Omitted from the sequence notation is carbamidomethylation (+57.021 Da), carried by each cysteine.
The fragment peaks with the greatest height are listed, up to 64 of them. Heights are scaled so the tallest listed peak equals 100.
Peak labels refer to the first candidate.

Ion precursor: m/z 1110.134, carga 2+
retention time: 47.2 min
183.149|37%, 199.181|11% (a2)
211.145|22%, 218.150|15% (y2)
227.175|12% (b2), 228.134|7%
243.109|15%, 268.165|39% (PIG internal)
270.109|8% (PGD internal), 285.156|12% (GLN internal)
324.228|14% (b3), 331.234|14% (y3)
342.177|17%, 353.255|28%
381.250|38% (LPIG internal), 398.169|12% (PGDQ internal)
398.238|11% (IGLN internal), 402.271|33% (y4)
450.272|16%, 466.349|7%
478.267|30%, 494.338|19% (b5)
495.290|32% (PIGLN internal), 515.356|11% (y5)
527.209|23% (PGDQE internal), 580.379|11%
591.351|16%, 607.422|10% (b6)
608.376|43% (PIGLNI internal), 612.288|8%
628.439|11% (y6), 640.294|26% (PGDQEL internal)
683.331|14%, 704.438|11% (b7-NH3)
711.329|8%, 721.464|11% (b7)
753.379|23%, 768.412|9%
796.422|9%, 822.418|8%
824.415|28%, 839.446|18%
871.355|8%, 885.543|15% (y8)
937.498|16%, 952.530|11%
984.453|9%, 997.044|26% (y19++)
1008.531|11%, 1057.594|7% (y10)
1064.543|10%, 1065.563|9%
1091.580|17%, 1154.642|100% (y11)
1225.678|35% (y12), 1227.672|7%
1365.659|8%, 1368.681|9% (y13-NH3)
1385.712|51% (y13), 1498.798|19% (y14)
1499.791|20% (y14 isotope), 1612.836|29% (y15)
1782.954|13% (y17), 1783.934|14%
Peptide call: LLPIGLNICAPGDQELIALAK - secure
Modifications: only the fixed ones | Molecular formula: C100H171N25O29S | Calculated mass: 2218.2395 Da | Share of listed intensity explained: 62% | Bonds covered: 16 of 20 | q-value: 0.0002 | Order taken from the database: G12-D13, Q14-E15, A20-K21

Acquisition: Origin (species): Sus scrofa domesticus. Experimental condition: material: decellularized heart extracellular matrix hydrogel. Protein digestion was performed with trypsin. For these measurements the instrument was Q Exactive HF and fragmentation was done by HCD.